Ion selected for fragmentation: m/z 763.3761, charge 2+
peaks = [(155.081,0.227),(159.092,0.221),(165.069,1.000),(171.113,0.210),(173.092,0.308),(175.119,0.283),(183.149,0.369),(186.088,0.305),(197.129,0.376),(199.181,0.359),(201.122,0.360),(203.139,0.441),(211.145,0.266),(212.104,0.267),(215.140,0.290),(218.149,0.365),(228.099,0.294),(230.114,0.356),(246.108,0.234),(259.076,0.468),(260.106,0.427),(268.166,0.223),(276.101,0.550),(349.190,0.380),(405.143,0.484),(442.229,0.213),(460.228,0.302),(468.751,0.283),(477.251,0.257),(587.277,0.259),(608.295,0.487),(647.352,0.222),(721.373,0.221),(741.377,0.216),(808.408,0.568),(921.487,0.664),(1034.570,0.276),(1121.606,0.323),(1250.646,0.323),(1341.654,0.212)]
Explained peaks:
218.149 → y2
349.190 → y3
477.251 → y4
608.295 → y5
721.373 → y6
808.408 → y7
921.487 → y8
1034.570 → y9
1121.606 → y10
1250.646 → y11
276.101 → b2
405.143 → b3
201.122 → y2-NH3
212.104 → b2-CH4SO
259.076 → b2-NH3
741.377 → b7-CH4SO
260.106 → internal MQ
Rank 1: M(ox)QESLLSLMQMAK
Probability: 99%
Lower-ranked matches: -
Mass error: +1.7 ppm | Share of listed intensity explained: 48% | Bond coverage: 10 of 12 | Organism: Cupriavidus metallidurans | Observed mass: 1524.738 Da

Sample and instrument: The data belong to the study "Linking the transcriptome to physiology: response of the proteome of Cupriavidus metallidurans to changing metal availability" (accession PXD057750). Source organism: Cupriavidus metallidurans CH34. Sample conditions: medium: Tris-buffered mineral salt medium with sodium gluconate. The digesting enzyme was trypsin. Fragment spectra were generated by HCD and measured on Orbitrap Exploris 480.